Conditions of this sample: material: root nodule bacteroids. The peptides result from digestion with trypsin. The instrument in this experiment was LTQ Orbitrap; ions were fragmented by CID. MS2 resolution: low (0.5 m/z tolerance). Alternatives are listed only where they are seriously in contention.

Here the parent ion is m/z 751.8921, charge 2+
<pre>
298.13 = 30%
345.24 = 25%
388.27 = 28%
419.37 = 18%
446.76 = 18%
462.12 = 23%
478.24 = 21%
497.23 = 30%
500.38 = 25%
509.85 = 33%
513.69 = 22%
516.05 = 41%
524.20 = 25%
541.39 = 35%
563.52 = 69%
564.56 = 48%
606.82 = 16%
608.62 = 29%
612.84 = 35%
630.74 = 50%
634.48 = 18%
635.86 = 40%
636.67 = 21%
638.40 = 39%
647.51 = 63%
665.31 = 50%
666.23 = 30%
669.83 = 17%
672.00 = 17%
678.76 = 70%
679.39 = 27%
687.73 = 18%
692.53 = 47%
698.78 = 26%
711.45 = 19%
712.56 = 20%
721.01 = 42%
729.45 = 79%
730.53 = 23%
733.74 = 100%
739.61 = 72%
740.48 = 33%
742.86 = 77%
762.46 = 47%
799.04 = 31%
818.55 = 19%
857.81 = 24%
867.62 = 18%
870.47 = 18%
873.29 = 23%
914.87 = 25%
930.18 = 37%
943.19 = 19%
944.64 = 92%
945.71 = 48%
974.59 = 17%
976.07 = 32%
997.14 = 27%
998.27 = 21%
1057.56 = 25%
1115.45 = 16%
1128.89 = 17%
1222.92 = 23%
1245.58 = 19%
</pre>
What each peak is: y4+ at 388.27, y7+ at 729.45, y9+ at 944.64, y10+ at 1057.56, y12++ at 630.74, b4+ at 345.24, b11+ at 1115.45, y7-H2O+ at 711.45, precursor-H2O++ at 742.86, y7+ M+1 at 730.53, y9+ M+1 at 945.71
Candidate peptides:
#1 AGDTTISKPEDIAGK, 0.99
Formula: C63H107N17O25
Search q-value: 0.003